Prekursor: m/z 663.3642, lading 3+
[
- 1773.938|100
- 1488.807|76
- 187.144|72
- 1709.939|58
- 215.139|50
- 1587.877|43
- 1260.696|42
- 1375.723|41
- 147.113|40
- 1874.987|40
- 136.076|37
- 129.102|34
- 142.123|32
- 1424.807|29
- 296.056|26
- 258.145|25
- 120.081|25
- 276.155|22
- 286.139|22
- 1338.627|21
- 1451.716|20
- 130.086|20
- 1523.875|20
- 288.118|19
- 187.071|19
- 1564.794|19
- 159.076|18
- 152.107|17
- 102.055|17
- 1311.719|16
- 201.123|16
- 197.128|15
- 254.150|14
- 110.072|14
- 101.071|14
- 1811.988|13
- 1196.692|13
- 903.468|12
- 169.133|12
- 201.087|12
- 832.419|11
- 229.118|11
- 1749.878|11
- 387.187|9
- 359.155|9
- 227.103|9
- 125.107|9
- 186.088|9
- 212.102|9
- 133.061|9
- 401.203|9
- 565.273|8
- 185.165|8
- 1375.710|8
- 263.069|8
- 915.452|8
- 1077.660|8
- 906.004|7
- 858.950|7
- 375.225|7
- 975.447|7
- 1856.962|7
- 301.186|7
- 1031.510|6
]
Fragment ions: 102.055 is immonium E; 129.102 is y1-H2O; 130.086 is y1-NH3; 147.113 is y1; 159.076 is int TG; 187.071 is int GE; 187.144 is a2; 197.128 is b2-H2O; 201.123 is int EV-CO; 215.139 is b2; 229.118 is int EV; 254.150 is b3-H2O; 258.145 is y2-H2O; 276.155 is y2; 286.139 is int GEV; 288.118 is int TGE; 375.225 is y3; 387.187 is int TGEV; 401.203 is b4; 1196.692 is y11-CH4SO; 1260.696 is y11; 1311.719 is y12-CH4SO; 1375.723 is y12; 1424.807 is y13-CH4SO; 1488.807 is y13; 1523.875 is y14-CH4SO; 1587.877 is y14; 1709.939 is y16-CH4SO; 1773.938 is y16; 1856.962 is y17-H2O; 1874.987 is y17
ID: LTGEVLDIM(+15.99)TRLPSAVEK (confident, 99%)
Modified residues: oxidation on M9
Theoretical neutral mass: 1987.0660 Da
Share of listed intensity explained: 68%
Backbone bonds with an ion: 9 of 17
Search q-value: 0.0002

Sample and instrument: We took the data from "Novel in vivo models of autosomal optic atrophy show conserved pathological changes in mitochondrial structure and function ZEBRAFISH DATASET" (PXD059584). The analysed material came from Danio rerio. Sample details: material: larval heads. Proteolytic enzyme: trypsin. Tandem mass spectra were obtained on Q Exactive. Where isotope peaks gave a fragment's charge, it was converted to its singly charged m/z.